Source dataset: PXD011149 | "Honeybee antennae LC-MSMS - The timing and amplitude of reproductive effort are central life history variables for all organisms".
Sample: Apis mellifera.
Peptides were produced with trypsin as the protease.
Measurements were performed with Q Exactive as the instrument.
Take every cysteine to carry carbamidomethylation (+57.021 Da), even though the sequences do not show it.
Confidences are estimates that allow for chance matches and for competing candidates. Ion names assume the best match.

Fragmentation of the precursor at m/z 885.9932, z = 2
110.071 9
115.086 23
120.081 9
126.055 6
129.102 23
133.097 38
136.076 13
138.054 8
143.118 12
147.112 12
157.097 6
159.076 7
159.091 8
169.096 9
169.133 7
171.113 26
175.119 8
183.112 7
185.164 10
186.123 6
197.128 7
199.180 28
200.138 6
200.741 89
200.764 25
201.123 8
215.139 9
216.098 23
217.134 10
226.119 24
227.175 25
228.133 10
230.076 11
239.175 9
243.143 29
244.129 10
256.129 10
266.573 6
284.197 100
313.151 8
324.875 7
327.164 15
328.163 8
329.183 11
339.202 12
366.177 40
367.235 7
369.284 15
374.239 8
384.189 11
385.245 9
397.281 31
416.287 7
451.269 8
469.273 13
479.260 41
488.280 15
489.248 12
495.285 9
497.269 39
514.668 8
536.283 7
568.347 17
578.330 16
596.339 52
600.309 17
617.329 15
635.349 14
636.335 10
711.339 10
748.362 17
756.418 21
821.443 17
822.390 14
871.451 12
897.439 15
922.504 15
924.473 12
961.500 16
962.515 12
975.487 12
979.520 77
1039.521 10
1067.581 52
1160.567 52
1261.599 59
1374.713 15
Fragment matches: 147.112 y1, 374.239 y3, 488.280 y4, 617.329 y5, 748.362 y6, 975.487 y8, 1160.567 y10, 1261.599 y11, 1374.713 y12, 171.113 b2, 284.197 b3, 397.281 b4, 129.102 y1-18, 143.118 a2, 369.284 a4, 385.245 int(LLTG)
Candidates:
* GIILLTGQNIMENNIK | 99%
Formula: C77H135N21O24S; Precursor error: +0.5 ppm; Intensity explained: 26%; Bond coverage: 11 of 15; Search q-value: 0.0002; Precursor neutral mass: 1769.972 Da; Order not fixed by the main ion series: G1-I2, G7-Q8, N9-I10, N14-I15